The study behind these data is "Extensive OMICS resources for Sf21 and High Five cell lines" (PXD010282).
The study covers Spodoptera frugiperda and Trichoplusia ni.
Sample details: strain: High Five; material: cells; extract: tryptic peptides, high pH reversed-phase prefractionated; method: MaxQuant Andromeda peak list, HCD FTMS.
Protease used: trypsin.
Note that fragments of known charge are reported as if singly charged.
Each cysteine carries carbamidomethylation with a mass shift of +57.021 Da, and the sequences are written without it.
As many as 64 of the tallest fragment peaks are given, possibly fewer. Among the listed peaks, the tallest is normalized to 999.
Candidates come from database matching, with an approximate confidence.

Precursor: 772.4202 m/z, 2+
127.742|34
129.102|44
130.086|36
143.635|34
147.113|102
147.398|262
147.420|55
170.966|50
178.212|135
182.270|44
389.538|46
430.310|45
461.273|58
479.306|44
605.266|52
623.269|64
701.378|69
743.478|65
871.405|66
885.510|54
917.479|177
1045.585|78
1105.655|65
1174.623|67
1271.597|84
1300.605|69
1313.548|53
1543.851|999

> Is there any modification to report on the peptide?
Modifications to report: none.

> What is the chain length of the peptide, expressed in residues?
14 amino acid residues.

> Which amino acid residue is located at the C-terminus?
The residue is lysine (K).

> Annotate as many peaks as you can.
147.113 = y1 +K, 461.273 = y4 +SNL, 917.479 = y8, 1045.585 = y9 +K, 1174.623 = y10 +E, 701.378 = y12^2 +LN, 871.405 = b8, 129.102 = y1-H2O, 130.086 = y1-NH3

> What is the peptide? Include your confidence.
1) AALNEKDEVISNLK (confident)

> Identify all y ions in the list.
y1, y4, y8, y9, y10 and y12.